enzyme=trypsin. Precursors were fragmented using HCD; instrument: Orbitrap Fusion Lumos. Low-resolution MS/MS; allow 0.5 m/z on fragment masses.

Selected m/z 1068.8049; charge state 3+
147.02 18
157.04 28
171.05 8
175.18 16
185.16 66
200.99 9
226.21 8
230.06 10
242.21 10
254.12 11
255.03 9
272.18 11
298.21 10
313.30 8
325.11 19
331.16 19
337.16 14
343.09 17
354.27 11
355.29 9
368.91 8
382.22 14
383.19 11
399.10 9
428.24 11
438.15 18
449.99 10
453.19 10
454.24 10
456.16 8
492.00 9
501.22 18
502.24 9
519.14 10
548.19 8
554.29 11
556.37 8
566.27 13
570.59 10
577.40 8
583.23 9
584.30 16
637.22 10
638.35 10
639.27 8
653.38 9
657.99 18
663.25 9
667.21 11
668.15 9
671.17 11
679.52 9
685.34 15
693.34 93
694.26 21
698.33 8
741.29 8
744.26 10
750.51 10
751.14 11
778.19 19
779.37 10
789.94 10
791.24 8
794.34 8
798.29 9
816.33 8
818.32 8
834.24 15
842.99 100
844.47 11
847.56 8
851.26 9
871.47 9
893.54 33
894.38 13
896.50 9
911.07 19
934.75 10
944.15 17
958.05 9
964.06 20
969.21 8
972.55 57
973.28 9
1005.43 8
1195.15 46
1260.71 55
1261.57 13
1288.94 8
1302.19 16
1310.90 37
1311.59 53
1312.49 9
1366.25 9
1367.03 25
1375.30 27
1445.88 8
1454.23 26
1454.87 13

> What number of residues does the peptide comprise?
Length: 30 residues.

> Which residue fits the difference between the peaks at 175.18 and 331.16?
The step is 155.98; arginine (R) has residue mass 156.10 and matches it.

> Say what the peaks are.
y1 +R = 175.18, y2 +R = 331.16, y5++ +C[+57.0215]SE = 354.27, y6 +A = 778.19, y11++ = 693.34, y13++ +SD = 794.34, y14++ +P = 842.99, y15++ +T = 893.54, y16++ +T = 944.15, y17++ +G = 972.55, y22++ = 1195.15, y23++ +M = 1260.71, y24++ +T = 1310.90, y25++ +Q = 1375.30, y27++ +GT = 1454.23, b2 +LA = 185.16, b3 +L = 298.21, b5 +GT = 456.16, b6 +Q = 584.30, b7 +T = 685.34, b8 +M = 816.33, y27-NH3++ = 1445.88, b4-H2O = 337.16, b5-H2O = 438.15, b6-H2O = 566.27, b8-H2O = 798.29, a2 or y1-H2O = 157.04, y6 13C = 779.37

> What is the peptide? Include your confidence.
LALGTQTMTSSGLGTTPSDAC[+57.0215]SC[+57.0215]EAC[+57.0215]SERR
Reliability: 0.99